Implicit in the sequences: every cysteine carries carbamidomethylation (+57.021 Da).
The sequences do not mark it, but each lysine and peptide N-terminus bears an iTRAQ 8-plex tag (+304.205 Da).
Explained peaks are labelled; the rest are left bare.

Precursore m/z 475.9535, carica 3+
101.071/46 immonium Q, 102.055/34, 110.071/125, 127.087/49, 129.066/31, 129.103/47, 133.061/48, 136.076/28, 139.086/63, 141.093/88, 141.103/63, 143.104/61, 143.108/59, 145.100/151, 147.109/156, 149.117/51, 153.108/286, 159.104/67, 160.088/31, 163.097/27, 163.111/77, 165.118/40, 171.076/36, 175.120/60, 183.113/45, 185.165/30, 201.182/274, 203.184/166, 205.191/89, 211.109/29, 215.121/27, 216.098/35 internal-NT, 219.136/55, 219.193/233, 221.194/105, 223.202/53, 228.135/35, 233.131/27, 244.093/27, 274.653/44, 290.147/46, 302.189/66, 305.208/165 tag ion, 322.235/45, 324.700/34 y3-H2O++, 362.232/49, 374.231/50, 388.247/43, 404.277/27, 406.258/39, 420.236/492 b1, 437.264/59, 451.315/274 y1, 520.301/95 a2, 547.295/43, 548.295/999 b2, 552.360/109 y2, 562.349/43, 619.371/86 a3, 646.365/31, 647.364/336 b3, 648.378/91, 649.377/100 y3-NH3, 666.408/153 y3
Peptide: N(+0.98)QVLNTK
Confidence in the match: very strong, 99%
Next best: none
Formula: C48[13C]14H108N16[15N]2O19; Calculated mass: 1424.8449 Da; Precursor mass error: -4.3 ppm; Order not shown by the fragments: none

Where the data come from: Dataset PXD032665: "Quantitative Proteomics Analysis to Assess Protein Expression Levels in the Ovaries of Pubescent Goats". The sample comes from Capra hircus. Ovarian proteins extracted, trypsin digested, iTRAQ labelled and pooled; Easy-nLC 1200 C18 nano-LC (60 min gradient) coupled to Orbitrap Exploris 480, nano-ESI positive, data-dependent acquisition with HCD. Recorded for this sample: strain: Anhui white goat; material: ovary; itraq mix: prepubertal and pubertal ovaries. The peptides result from digestion with trypsin.